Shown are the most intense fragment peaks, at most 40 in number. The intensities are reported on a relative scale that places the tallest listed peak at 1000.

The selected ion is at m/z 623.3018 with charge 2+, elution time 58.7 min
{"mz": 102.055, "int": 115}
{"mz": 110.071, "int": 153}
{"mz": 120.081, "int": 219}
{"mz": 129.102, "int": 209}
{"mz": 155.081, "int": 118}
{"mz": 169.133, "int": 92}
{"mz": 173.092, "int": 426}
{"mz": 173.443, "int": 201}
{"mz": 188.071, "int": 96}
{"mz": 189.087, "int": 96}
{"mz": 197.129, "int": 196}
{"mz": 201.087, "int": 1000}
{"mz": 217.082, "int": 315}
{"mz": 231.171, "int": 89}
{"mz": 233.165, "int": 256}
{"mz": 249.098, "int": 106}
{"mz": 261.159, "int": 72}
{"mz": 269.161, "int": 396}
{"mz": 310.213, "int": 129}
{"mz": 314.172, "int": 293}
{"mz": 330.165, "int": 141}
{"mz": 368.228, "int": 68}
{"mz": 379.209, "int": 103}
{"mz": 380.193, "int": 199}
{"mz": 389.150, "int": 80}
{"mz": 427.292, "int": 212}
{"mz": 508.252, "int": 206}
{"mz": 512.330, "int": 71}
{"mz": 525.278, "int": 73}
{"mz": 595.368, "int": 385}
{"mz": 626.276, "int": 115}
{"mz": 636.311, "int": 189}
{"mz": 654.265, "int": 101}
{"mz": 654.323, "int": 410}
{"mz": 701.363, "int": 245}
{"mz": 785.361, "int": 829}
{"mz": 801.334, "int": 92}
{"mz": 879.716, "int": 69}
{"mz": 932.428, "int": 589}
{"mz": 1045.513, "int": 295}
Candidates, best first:
1. AELFMEQQHL (99%)
Chemical formula: C55H84N14O17S
Precursor error: +2.5 ppm
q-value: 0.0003
Protein's organism: Homo sapiens
Neutral mass: 1244.589 Da
Stretches of unproven order: A1-E2, H9-L10
Ions assigned:
y2: 269.161
y4: 525.278
y5: 654.323
y6: 785.361
y7: 932.428
y8: 1045.513
b2: 201.087
b3: 314.172
y3-H2O: 379.209
y3-NH3: 380.193
y4-NH3: 508.252
y5-H2O: 636.311
a2: 173.092
internal LF-CO: 233.165
internal LF: 261.159
internal MEQ: 389.150
imm E: 102.055
imm H: 110.071
imm F: 120.081

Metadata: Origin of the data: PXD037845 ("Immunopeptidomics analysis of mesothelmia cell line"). Sample origin: Homo sapiens. No protease was added before measurement. For these measurements the instrument was Orbitrap Fusion.